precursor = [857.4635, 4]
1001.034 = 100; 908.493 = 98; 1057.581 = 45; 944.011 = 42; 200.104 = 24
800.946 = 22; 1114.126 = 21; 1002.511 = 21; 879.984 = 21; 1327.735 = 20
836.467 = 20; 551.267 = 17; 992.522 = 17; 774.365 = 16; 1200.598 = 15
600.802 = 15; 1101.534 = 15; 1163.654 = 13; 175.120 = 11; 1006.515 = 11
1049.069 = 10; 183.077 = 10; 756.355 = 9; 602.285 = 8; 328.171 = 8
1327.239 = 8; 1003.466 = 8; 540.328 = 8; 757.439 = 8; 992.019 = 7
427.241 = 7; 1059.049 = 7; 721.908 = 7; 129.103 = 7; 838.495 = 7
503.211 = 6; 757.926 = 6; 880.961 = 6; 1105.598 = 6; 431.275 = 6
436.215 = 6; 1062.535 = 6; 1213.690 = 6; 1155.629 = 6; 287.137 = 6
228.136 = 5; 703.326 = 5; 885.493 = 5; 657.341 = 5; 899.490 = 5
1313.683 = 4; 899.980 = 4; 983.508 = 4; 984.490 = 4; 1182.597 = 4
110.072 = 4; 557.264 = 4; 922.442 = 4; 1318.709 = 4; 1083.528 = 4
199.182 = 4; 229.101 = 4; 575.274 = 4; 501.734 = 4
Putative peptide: AQSTDVTAPMVVLINAGSASASEIVAGALRDQKR - almost certain, 99%
Calculated monoisotopic mass: 3425.7937 Da; Share of listed intensity explained: 79%; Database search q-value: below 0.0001; Protein: Carboxyl-terminal protease (DVU_2336, Q729L4); Neutral mass: 3425.825 Da; Order not shown by the fragments: A1-Q2, T4-D5, P9-V11, S22-D31, Q32-K33
Peak labels:
mz,ion
1001.03,y20^2+
908.49,y18^2+
1057.58,y21^2+
944.01,y19^2+
200.10,b2
800.95,y15^2+
1114.13,y22^2+
879.98,y17^2+
1327.74,y26^2+ isotope
836.47,y16^2+
992.52,y20-17^2+
774.37,b8
1200.60,b12
1101.53,b11
1163.65,y23^2+
175.12,y1
1049.07,y21-17^2+
183.08,b2-17
756.36,b8-18
602.29,b6
328.17,internal PMV
1327.24,y26^2+
540.33,internal PMVVL
757.44,y14^2+
992.02,y20-18^2+
427.24,internal PMVV
721.91,y13^2+
503.21,b5
1105.60,y22-17^2+
431.28,y3
287.14,b3
228.14,internal IN
703.33,b7
899.49,y18-18^2+
1313.68,b13
899.98,y18-17^2+
1182.60,b12-18
1318.71,y26-17^2+
1083.53,b11-18
229.10,internal PM

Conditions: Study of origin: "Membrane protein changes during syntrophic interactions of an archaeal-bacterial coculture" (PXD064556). Species in the dataset: Nitratidesulfovibrio vulgaris str. Hildenborough and Methanococcus maripaludis S2. Recorded for this sample: material: whole cells; medium: CCMA medium, anaerobic, 37 °C; time: stationary phase. Protein digestion was performed with trypsin. Acquired on Orbitrap Exploris 480 with HCD.